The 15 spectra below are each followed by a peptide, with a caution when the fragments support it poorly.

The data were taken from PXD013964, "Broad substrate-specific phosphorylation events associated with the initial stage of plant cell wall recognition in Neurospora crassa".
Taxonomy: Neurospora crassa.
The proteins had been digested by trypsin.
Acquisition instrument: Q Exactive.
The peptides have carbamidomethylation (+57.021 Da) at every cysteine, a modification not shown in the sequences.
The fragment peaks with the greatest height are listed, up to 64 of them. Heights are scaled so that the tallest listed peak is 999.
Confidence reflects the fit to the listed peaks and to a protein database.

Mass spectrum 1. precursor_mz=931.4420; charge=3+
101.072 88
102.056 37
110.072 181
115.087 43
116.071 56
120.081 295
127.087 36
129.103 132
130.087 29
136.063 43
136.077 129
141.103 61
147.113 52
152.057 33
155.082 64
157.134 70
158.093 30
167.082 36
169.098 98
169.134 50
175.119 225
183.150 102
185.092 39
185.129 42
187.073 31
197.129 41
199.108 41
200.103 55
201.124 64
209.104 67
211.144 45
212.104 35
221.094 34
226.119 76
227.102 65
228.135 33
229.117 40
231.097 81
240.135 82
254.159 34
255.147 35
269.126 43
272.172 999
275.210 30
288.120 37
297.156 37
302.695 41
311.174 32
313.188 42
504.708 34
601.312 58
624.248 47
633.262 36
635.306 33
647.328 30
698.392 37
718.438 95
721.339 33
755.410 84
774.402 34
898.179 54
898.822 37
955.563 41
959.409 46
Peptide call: HASRNS(ph)FQSTSAAGGLANSLGPTIDPR
Confidence: 35%
Competing matches: HAS(ph)RNSFQSTSAAGGLANSLGPTIDPR (30%); HASRNSFQSTSAAGGLANS(ph)LGPTIDPR (10%); HASRNSFQSTS(ph)AAGGLANSLGPTIDPR (5%)
The peaks do not settle the modification site.
Marked peaks (best match):
m/z 101.072: imm(Q)
m/z 110.072: imm(H)
m/z 120.081: imm(F)
m/z 127.087: internal GP-CO
m/z 155.082: internal GP
m/z 157.134: internal LA-CO
m/z 158.093: y1-NH3+
m/z 175.119: y1+
m/z 185.129: internal LA
m/z 199.108: internal PT
m/z 200.103: internal AAG
m/z 201.124: internal SL
m/z 209.104: b2+
m/z 228.135: internal GGL
m/z 229.117: internal ID
m/z 255.147: y2-NH3+
m/z 272.172: y2+
m/z 504.708: b8++
m/z 633.262: b11-H2O++
m/z 635.306: b6-H3PO4+
m/z 698.392: y6+
m/z 721.339: b15-H3PO4++
m/z 755.410: y7+

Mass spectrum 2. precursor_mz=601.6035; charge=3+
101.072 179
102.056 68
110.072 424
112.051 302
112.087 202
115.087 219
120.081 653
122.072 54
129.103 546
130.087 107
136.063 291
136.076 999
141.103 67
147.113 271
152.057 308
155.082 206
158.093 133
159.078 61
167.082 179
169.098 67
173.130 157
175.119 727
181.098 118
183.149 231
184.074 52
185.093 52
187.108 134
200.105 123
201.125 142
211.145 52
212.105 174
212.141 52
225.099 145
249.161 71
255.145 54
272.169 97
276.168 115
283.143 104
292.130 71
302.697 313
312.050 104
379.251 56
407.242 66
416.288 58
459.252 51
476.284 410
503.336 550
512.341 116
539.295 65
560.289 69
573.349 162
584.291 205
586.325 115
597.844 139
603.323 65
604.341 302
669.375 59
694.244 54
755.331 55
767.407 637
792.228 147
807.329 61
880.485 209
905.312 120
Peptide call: HSTS(ph)DDSLLYQSLTR
Confidence: 45%
Competing matches: HST(ph)SDDSLLYQSLTR (25%); HSTSDDS(ph)LLYQSLTR (20%)
The peaks do not settle the modification site.
Marked peaks (best match):
m/z 101.072: imm(Q)
m/z 110.072: imm(H)
m/z 112.087: imm(R-NH3)
m/z 136.076: imm(Y)
m/z 158.093: y1-NH3+
m/z 175.119: y1+
m/z 225.099: b2+
m/z 276.168: y2+
m/z 459.252: y4-NH3+
m/z 476.284: y4+
m/z 586.325: y5-H2O+
m/z 604.341: y5+
m/z 767.407: y6+
m/z 792.228: b7-H2O+
m/z 880.485: y7+
m/z 905.312: b8-H2O+

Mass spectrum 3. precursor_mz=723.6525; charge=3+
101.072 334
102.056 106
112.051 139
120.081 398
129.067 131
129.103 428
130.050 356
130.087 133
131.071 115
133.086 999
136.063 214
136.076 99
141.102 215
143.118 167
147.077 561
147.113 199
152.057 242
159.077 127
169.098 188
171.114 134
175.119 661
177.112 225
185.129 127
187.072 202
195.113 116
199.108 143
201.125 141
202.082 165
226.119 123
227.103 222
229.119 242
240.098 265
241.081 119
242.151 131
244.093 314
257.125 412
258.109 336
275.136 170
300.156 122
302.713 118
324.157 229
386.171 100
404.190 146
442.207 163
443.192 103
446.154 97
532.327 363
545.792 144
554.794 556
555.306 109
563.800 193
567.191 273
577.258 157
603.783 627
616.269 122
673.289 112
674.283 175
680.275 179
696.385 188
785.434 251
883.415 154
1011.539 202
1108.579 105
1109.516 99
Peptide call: QQQQQQQTGDDDDANGPPAK
Confidence: 60%
Competing matches: CSTM(ox)AILDAGDSDILADQQQ selected as M+1 (15%)
The fragments do not clearly separate these candidates.
Marked peaks (best match):
m/z 101.072: a1+
m/z 129.103: y1-H2O+
m/z 130.087: y1-NH3+
m/z 147.113: y1+
m/z 201.125: y2-NH3+
m/z 240.098: b2-NH3+
m/z 257.125: b2+

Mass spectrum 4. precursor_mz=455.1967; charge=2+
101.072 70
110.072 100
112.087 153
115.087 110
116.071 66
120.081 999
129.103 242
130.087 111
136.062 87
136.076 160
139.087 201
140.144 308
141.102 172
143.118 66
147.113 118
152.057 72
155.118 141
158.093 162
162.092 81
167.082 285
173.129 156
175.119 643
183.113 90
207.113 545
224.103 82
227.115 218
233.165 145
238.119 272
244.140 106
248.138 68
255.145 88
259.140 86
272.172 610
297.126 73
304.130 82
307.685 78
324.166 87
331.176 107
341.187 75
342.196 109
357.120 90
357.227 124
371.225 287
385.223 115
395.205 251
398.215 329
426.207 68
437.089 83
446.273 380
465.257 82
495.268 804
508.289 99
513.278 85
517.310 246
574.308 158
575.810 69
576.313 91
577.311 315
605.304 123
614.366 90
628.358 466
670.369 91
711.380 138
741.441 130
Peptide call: SFS(ph)IGYR
Confidence: 85%
Competing matches: S(ph)FSIGYR (15%)
The peaks do not settle the modification site.
Marked peaks (best match):
m/z 112.087: imm(R-NH3)
m/z 120.081: imm(F)
m/z 136.076: imm(Y)
m/z 158.093: y1-NH3+
m/z 175.119: y1+
m/z 207.113: a2+
m/z 304.130: b3-H3PO4+
m/z 395.205: y3+
m/z 508.289: y4+
m/z 577.311: y5-H3PO4+

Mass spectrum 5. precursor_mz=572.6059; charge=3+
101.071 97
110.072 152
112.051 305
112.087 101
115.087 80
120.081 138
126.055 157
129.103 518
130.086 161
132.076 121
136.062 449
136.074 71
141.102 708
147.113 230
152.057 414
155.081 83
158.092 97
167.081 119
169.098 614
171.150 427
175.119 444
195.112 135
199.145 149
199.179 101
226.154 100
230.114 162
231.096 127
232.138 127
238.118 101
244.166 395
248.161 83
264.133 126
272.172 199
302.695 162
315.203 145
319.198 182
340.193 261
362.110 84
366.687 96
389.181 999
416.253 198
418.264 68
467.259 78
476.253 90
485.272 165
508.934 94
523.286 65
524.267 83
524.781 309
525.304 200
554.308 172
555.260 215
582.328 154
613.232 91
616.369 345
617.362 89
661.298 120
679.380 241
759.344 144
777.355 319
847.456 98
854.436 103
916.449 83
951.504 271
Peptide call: KSSTMS(ph)GVNQPTVTAK
Confidence: 35%
Competing matches: KSS(ph)TMSGVNQPTVTAK (20%); KSST(ph)MSGVNQPTVTAK (20%); KS(ph)STMSGVNQPTVTAK (15%)
The peaks do not settle the modification site.
Marked peaks (best match):
m/z 101.071: imm(Q)
m/z 129.103: y1-H2O+
m/z 130.086: y1-NH3+
m/z 147.113: y1+
m/z 319.198: y3+
m/z 418.264: y4+
m/z 616.369: y6+
m/z 661.298: b7-H3PO4+

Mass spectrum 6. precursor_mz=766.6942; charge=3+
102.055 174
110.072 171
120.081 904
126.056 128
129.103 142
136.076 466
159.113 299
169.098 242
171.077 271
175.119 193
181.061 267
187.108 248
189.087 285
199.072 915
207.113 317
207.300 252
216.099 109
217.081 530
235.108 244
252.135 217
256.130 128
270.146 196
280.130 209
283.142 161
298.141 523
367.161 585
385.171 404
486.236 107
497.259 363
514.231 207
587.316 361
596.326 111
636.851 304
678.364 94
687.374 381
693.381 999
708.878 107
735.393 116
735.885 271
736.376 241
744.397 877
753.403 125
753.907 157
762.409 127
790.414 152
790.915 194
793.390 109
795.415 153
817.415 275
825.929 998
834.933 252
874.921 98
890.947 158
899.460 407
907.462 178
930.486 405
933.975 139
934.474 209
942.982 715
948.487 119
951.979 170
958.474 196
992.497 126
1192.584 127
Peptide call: ESVSFYNTVSRPAS(ph)PVGGHRA
Confidence: 98%
Marked peaks:
m/z 102.055: a1+
m/z 110.072: imm(H)
m/z 120.081: imm(F)
m/z 136.076: imm(Y)
m/z 159.113: internal SV-CO
m/z 169.098: internal PA
m/z 187.108: internal SV
m/z 189.087: a2+
m/z 199.072: b2-H2O+
m/z 207.113: internal SF-CO
m/z 216.099: internal NT
m/z 217.081: b2+
m/z 235.108: internal SF
m/z 298.141: b3-H2O+
m/z 385.171: b4-H2O+
m/z 497.259: y5+
m/z 587.316: y12-H3PO4++
m/z 596.326: y6+
m/z 636.851: y13-H3PO4++
m/z 687.374: y14-H3PO4++
m/z 693.381: y7+
m/z 736.376: y14++
m/z 744.397: y15-H3PO4++
m/z 762.409: y8-H3PO4+
m/z 793.390: y15++
m/z 825.929: y16-H3PO4++
m/z 874.921: y16++
m/z 899.460: y17-H3PO4++
m/z 930.486: y10-H3PO4+
m/z 942.982: y18-H3PO4++
m/z 992.497: y19-H3PO4++

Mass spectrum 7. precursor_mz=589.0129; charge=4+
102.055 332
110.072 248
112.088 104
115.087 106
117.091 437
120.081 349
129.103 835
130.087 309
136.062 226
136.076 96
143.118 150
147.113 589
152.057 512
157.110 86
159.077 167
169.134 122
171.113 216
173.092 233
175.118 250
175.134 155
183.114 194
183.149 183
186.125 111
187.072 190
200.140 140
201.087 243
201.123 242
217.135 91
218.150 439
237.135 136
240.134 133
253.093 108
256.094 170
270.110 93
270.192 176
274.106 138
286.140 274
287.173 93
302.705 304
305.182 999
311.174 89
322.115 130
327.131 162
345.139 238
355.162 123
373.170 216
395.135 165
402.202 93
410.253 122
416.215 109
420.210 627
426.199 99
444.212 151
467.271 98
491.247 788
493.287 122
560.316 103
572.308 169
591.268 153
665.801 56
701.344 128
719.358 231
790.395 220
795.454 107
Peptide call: TGREDWVT(ph)TSEYM(ox)AAVERR
Confidence: 15%
Competing matches: TGREDWVTTS(ph)EYM(ox)AAVERR (10%); TGREDWVTTSEY(ph)M(ox)AAVERR (10%); TGREDWVTT(ph)SEYM(ox)AAVERR (10%)
The peaks do not settle the modification site.
Marked peaks (best match):
m/z 102.055: imm(E)
m/z 112.088: imm(R-NH3)
m/z 136.076: imm(Y)
m/z 157.110: y1-H2O+
m/z 159.077: b2+
m/z 175.118: y1+
m/z 373.170: b6++
m/z 416.215: y7-NH3++
m/z 444.212: b4+

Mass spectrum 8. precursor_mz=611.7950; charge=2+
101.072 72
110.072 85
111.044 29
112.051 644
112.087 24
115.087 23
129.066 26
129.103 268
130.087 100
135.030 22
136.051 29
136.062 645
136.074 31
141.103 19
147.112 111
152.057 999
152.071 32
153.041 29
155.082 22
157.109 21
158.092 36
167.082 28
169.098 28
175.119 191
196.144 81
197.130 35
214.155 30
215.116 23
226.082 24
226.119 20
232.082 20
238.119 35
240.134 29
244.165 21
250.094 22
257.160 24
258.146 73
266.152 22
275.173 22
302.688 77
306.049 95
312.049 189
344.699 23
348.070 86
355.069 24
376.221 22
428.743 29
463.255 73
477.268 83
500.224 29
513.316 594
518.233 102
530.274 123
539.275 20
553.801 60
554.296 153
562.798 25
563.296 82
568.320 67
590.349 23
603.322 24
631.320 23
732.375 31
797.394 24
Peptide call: QISS(ph)HITTQK
Confidence: 60%
Competing matches: QIS(ph)SHITTQK (30%)
The peaks do not settle the modification site.
Marked peaks (best match):
m/z 101.072: a1+
m/z 110.072: imm(H)
m/z 129.103: y1-H2O+
m/z 130.087: y1-NH3+
m/z 147.112: y1+
m/z 214.155: a2+
m/z 257.160: y2-H2O+
m/z 258.146: y2-NH3+
m/z 275.173: y2+
m/z 376.221: y3+
m/z 477.268: y4+
m/z 562.798: prec-H3PO4++
m/z 590.349: y5+

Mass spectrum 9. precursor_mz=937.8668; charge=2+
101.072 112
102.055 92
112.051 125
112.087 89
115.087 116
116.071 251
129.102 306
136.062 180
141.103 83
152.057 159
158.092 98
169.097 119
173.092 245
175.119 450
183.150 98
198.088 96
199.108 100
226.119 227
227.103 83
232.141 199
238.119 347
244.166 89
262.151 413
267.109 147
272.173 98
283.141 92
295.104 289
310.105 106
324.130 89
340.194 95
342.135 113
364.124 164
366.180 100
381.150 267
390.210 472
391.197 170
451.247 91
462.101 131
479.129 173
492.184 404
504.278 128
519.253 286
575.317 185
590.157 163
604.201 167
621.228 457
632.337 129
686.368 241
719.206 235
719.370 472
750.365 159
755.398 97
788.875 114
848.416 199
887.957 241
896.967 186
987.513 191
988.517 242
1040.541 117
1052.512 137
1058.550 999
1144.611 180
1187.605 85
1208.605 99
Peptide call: (pyro)-QGS(ph)GS(ph)QEPLESIEGTGR
Confidence: 99%
Marked peaks:
m/z 101.072: imm(Q)
m/z 102.055: imm(E)
m/z 112.087: imm(R-NH3)
m/z 158.092: y1-NH3+
m/z 175.119: y1+
m/z 232.141: y2+
m/z 295.104: b4-H3PO4+
m/z 390.210: y4+
m/z 462.101: b5-H3PO4+
m/z 519.253: y5+
m/z 590.157: b6-H3PO4+
m/z 632.337: y6+
m/z 719.206: b7-H3PO4+
m/z 719.370: y7+
m/z 848.416: y8+
m/z 1040.541: y10-H2O+
m/z 1058.550: y10+

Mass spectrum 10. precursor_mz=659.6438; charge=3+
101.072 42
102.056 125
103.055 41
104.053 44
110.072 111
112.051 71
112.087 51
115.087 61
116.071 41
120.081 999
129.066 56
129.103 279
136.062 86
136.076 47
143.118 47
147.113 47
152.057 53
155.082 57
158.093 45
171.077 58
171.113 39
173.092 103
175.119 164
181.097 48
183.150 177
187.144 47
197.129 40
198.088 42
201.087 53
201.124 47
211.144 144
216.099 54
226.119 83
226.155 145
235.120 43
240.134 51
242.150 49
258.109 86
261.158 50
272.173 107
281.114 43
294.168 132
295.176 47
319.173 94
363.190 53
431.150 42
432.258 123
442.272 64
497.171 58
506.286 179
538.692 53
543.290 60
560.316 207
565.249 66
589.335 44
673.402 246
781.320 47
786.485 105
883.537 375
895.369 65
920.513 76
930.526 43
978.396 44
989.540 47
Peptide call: RHS(ph)SDSENTPLIQLSGR
Confidence: 65%
Competing matches: RHSS(ph)DSENTPLIQLSGR (20%); RHSSDS(ph)ENTPLIQLSGR (10%)
The peaks do not settle the modification site.
Marked peaks (best match):
m/z 101.072: imm(Q)
m/z 102.056: imm(E)
m/z 110.072: imm(H)
m/z 112.087: imm(R-NH3)
m/z 158.093: y1-NH3+
m/z 175.119: y1+
m/z 294.168: b2+
m/z 319.173: y3+
m/z 363.190: b3-H3PO4+
m/z 431.150: b7-H2O++
m/z 432.258: y4+
m/z 442.272: y8++
m/z 497.171: b8++
m/z 538.692: b9-H2O++
m/z 543.290: y5-NH3+
m/z 560.316: y5+
m/z 565.249: b5-H3PO4+
m/z 673.402: y6+
m/z 781.320: b7-H3PO4+
m/z 786.485: y7+
m/z 883.537: y8+
m/z 895.369: b8-H3PO4+

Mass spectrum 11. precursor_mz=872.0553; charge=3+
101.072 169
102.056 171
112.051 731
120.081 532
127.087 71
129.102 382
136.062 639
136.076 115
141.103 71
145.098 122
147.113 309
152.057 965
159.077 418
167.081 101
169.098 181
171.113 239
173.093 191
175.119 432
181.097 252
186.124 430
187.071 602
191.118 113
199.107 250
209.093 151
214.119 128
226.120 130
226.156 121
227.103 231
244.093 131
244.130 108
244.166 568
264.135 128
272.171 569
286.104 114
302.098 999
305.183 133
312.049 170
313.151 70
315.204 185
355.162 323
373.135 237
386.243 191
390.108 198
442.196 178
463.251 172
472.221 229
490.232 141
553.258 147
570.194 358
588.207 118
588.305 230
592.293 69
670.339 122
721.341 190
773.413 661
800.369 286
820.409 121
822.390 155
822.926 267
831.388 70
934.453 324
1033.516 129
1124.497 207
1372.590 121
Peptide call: (pyro)-QPT(ph)PTPTPEQPTNEVNVEESASAK
Confidence: 85%
Competing matches: (pyro)-QPTPT(ph)PTPEQPTNEVNVEESASAK (5%)
The peaks do not settle the modification site.
Marked peaks (best match):
m/z 101.072: imm(Q)
m/z 102.056: imm(E)
m/z 129.102: y1-H2O+
m/z 147.113: y1+
m/z 181.097: a2+
m/z 209.093: b2+
m/z 305.183: y3+
m/z 390.108: b3+
m/z 463.251: y5+
m/z 490.232: b5-H3PO4+
m/z 570.194: b5-H2O+
m/z 588.207: b5+
m/z 592.293: y6+
m/z 721.341: y7+
m/z 820.409: y8+
m/z 934.453: y9+
m/z 1033.516: y10+

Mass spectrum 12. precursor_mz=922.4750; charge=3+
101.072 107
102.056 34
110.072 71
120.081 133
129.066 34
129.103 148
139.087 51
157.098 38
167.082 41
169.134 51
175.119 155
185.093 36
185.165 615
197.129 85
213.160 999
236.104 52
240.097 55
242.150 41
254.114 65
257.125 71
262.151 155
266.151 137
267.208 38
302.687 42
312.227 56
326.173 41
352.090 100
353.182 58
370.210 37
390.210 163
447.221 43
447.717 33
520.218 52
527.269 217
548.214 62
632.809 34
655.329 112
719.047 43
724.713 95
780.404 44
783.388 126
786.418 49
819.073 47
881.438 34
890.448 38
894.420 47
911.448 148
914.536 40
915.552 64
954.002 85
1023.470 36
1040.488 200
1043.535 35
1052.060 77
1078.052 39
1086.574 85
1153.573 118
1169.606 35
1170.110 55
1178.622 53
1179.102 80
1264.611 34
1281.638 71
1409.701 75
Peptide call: VLVPSS(ph)PVKQQIQQLEQQQHQSR
Confidence: 95%
Marked peaks:
m/z 101.072: imm(Q)
m/z 102.056: imm(E)
m/z 110.072: imm(H)
m/z 157.098: internal PS-CO
m/z 167.082: internal PS-H2O
m/z 169.134: internal VP-CO
m/z 175.119: y1+
m/z 185.093: internal PS
m/z 185.165: a2+
m/z 197.129: internal VP
m/z 213.160: b2+
m/z 242.150: internal QI
m/z 257.125: internal QQ
m/z 262.151: y2+
m/z 312.227: b3+
m/z 352.090: internal PSS(ph)
m/z 370.210: internal QQI
m/z 390.210: y3+
m/z 447.221: y7-H2O++
m/z 447.717: y7-NH3++
m/z 527.269: y4+
m/z 548.214: internal PSS(ph)PV
m/z 632.809: y10-NH3++
m/z 655.329: y5+
m/z 783.388: y6+
m/z 881.438: y14-NH3++
m/z 894.420: y7-NH3+
m/z 911.448: y7+
m/z 954.002: y15++
m/z 1023.470: y8-NH3+
m/z 1040.488: y8+
m/z 1043.535: y17-NH3++
m/z 1052.060: y17++
m/z 1086.574: y18-H3PO4++
m/z 1153.573: y9+
m/z 1178.622: y20-H3PO4++
m/z 1264.611: y10-NH3+
m/z 1281.638: y10+
m/z 1409.701: y11+

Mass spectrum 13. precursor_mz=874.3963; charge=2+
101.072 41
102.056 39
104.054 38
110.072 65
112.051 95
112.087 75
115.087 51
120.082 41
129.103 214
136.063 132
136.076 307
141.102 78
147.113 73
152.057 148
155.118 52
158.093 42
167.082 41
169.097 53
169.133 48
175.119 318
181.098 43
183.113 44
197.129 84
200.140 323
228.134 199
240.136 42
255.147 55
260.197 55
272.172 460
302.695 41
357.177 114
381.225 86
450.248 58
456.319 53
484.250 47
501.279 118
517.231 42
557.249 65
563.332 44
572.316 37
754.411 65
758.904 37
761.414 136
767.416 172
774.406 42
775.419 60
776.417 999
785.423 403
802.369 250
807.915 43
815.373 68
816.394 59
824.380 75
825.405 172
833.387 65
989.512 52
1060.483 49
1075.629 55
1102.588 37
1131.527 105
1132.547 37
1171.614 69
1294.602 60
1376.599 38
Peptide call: (ac)-S(ph)LRS(ph)LNTTTAPAASR
Confidence: 85%
Marked peaks:
m/z 112.087: imm(R-NH3)
m/z 158.093: y1-NH3+
m/z 175.119: y1+
m/z 381.225: b3-H3PO4+
m/z 484.250: y5-NH3+
m/z 501.279: y5+
m/z 572.316: y6+
m/z 774.406: y8+
m/z 825.405: prec-H3PO4++
m/z 989.512: y10+
m/z 1102.588: y11+
m/z 1171.614: y12-H3PO4+

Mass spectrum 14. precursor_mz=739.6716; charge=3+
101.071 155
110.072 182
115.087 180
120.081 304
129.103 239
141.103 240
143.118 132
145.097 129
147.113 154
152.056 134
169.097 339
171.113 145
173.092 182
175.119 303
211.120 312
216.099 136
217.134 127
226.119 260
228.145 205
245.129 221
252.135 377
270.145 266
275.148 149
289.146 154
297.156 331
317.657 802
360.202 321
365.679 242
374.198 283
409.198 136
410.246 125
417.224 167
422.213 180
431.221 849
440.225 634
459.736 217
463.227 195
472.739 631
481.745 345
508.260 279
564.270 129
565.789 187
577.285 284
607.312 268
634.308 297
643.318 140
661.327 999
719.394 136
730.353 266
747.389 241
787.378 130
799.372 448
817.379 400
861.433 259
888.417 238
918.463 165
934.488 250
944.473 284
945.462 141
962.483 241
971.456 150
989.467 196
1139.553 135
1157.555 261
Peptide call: ARPDHGLNTPATASS(ph)PTSNSR
Confidence: 98%
Marked peaks:
m/z 110.072: imm(H)
m/z 141.103: internal PA-CO
m/z 143.118: internal GL-CO
m/z 145.097: internal AT-CO
m/z 169.097: internal PA
m/z 171.113: internal GL
m/z 173.092: internal AT
m/z 175.119: y1+
m/z 211.120: b2-NH3+
m/z 216.099: internal NT
m/z 228.145: b2+
m/z 252.135: internal TPA-H2O
m/z 270.145: internal TPA
m/z 289.146: b5++
m/z 317.657: b6++
m/z 374.198: b7++
m/z 409.198: y8-H3PO4++
m/z 422.213: b4-H2O+
m/z 431.221: b8++
m/z 440.225: b4+
m/z 463.227: y4+
m/z 472.739: b9-H2O++
m/z 481.745: b9++
m/z 564.270: y5+
m/z 565.789: b11++
m/z 577.285: b5+
m/z 607.312: b12-H2O++
m/z 634.308: b6+
m/z 643.318: y6-H2O+
m/z 661.327: y6+
m/z 719.394: a7+
m/z 747.389: b7+
m/z 817.379: y8-H3PO4+
m/z 861.433: b8+
m/z 888.417: y9-H3PO4+
m/z 934.488: a9+
m/z 944.473: b9-H2O+
m/z 945.462: b9-NH3+
m/z 962.483: b9+
m/z 989.467: y10-H3PO4+
m/z 1157.555: y12-H3PO4+

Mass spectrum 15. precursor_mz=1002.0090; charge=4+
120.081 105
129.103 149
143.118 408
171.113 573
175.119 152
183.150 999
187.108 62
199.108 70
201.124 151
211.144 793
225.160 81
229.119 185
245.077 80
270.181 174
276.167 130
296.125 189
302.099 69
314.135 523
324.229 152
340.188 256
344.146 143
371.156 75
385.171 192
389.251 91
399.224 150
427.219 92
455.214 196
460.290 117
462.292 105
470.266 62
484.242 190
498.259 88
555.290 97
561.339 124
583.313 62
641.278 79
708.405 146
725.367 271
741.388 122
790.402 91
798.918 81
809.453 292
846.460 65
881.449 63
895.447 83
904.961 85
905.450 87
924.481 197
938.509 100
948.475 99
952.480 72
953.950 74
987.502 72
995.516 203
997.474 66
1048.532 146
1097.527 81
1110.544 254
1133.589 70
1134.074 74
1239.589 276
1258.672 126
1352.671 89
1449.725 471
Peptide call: LPLPIEEEVHTPGS(ph)PIIAPTDIGVPLEDADTFTALTR
Confidence: 95%
Marked peaks:
m/z 120.081: imm(F)
m/z 143.118: internal IG-CO
m/z 171.113: internal IG
m/z 175.119: y1+
m/z 183.150: a2+
m/z 199.108: internal TP
m/z 201.124: internal EV-CO
m/z 211.144: b2+
m/z 229.119: internal EV
m/z 245.077: internal ED
m/z 270.181: internal IGV
m/z 276.167: y2+
m/z 296.125: internal PTD-H2O
m/z 302.099: internal DAD
m/z 314.135: internal PTD
m/z 324.229: b3+
m/z 340.188: internal PIE
m/z 385.171: internal APTD
m/z 389.251: y3+
m/z 427.219: internal PTDI
m/z 455.214: internal PLED
m/z 460.290: y4+
m/z 484.242: internal PTDIG
m/z 498.259: y9++
m/z 561.339: y5+
m/z 583.313: internal PTDIGV
m/z 641.278: internal PLEDAD
m/z 708.405: y6+
m/z 725.367: y13++
m/z 741.388: b14-H3PO4++
m/z 809.453: y7+
m/z 846.460: b16-H3PO4++
m/z 895.447: b16++
m/z 924.481: y8+
m/z 938.509: b18-H3PO4++
m/z 987.502: b18++
m/z 995.516: y9+
m/z 1110.544: y10+
m/z 1239.589: y11+
m/z 1258.672: b11+
m/z 1352.671: y12+
m/z 1449.725: y13+